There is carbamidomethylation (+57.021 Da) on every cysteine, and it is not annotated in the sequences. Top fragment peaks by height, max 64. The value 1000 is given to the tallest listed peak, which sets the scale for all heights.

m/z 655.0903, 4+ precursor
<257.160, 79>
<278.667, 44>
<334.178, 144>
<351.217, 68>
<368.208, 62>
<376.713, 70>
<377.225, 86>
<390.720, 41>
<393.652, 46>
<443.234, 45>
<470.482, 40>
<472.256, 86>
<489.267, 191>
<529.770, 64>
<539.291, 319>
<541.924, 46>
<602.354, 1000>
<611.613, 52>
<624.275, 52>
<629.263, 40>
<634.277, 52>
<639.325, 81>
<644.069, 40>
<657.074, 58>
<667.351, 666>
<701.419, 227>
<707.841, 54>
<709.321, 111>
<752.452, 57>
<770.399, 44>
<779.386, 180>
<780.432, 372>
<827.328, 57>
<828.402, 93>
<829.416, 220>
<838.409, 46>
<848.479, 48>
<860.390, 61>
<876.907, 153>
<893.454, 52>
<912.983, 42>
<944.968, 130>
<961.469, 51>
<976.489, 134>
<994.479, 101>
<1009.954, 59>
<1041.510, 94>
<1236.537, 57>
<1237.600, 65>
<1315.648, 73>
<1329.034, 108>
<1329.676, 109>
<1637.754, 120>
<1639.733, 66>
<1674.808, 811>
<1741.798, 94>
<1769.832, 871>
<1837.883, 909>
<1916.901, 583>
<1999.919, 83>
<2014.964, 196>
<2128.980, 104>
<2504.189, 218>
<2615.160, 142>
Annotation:
y2-H2O	257.160
b6^2	334.178
y6^2	351.217
b7^2	390.720
b8^2	472.256
y4	489.267
b9^2	529.770
b5	539.291
y5	602.354
b6	667.351
y6	701.419
b7	780.432
b14^2	828.402
y7	848.479
b15-NH3^2	876.907
b9-NH3	1041.510
y11	1329.676
b14-H2O	1637.754
y14	1674.808
b15	1769.832
y15	1837.883
b16	1916.901
y21	2504.189
Candidate: LGRPDQLYDMVHTENFVLVDQK - 90%
Mods: none; Monoisotopic mass: 2616.3006 Da; Bond coverage: 12 of 21; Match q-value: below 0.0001

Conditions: Organism of origin: Flavobacterium johnsoniae. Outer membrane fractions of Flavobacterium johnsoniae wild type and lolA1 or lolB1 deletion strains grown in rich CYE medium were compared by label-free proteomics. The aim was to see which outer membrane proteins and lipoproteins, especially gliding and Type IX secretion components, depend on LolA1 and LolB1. Enzymatic digestion was performed using trypsin. The data come from timsTOF Pro.